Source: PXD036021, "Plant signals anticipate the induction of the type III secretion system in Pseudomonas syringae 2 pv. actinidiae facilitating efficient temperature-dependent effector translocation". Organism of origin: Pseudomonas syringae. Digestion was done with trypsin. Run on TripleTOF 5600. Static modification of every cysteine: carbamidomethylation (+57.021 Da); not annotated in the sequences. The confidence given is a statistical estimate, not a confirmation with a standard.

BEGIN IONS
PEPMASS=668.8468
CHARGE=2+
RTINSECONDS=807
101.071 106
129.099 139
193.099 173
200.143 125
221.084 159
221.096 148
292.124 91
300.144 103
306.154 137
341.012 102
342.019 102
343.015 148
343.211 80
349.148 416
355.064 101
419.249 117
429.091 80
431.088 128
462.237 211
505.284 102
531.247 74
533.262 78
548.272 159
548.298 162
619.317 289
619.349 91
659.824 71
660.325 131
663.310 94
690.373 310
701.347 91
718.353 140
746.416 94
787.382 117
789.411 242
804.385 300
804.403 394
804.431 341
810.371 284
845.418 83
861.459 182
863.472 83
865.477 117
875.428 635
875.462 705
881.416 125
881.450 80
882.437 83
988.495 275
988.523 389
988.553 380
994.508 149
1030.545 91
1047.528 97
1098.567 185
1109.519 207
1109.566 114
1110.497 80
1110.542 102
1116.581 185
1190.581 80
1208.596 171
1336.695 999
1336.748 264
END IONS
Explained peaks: 531.247 y4-NH3+, 548.272 y4+, 660.325 p-NH3++, 663.310 y5+, 789.411 b7+, 810.371 y6+, 881.416 y7+, 994.508 y8+, 1109.519 y9+, 1190.581 b10+, 1208.596 y10+, 1336.695 p+
Top candidate: KVDLAFDWNTK - 0.90
Formula: C62H93N15O18
Explained intensity: 22%
Bonds covered: 8 of 10
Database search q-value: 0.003
Observed mass: 1335.679 Da
Order not shown by the fragments: W8-T10